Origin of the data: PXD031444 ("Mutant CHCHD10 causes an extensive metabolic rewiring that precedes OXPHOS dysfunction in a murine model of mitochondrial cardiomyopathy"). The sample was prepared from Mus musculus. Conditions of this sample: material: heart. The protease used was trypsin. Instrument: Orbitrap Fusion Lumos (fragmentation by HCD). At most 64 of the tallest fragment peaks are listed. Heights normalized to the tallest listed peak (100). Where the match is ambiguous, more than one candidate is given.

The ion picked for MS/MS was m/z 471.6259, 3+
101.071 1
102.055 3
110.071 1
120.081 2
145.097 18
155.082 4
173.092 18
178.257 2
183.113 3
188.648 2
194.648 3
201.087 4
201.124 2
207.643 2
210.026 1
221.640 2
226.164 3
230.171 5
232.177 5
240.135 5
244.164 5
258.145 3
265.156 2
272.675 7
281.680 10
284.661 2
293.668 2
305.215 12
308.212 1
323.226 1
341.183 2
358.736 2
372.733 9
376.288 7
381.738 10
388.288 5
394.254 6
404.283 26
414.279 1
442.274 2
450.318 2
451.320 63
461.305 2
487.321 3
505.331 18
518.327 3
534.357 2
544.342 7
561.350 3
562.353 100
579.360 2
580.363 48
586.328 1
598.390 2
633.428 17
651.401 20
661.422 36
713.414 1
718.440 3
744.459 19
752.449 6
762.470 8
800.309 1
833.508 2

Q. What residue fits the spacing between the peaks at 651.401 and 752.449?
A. The difference is 101.048, which corresponds to threonine (T), residue mass 101.048.

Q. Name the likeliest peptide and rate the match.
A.
- [TMTpro]-VTGVTAEK[TMTpro] (0.99)

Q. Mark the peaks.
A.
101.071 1 unknown
102.055 3 Imm-E
110.071 1 unknown
120.081 2 unknown
145.097 18 internal-TA-CO
155.082 4 internal-TA-H2O
173.092 18 internal-TA
178.257 2 unknown
183.113 3 internal-VT-H2O
188.648 2 unknown
194.648 3 unknown
201.087 4 internal-AE
201.124 2 internal-VT
207.643 2 unknown
210.026 1 unknown
221.640 2 unknown
226.164 3 y1++
230.171 5 unknown
232.177 5 unknown
240.135 5 internal-TGV-H2O
244.164 5 unknown
258.145 3 internal-TGV
265.156 2 unknown
272.675 7 unknown
281.680 10 y2-H2O++
284.661 2 unknown
293.668 2 unknown
305.215 12 intact tag
308.212 1 unknown
323.226 1 unknown
341.183 2 unknown
358.736 2 unknown
372.733 9 unknown
376.288 7 a1
381.738 10 unknown
388.288 5 unknown
394.254 6 unknown
404.283 26 b1
414.279 1 unknown
442.274 2 unknown
450.318 2 unknown
451.320 63 y1
461.305 2 unknown
487.321 3 b2-H2O
505.331 18 b2
518.327 3 unknown
534.357 2 a3
544.342 7 b3-H2O
561.350 3 unknown
562.353 100 b3
579.360 2 unknown
580.363 48 y2
586.328 1 unknown
598.390 2 unknown
633.428 17 a4
651.401 20 y3
661.422 36 b4
713.414 1 unknown
718.440 3 unknown
744.459 19 b5-H2O
752.449 6 y4
762.470 8 b5
800.309 1 unknown
833.508 2 b6

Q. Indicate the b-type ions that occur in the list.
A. b1, b2, b3, b4, b5 and b6.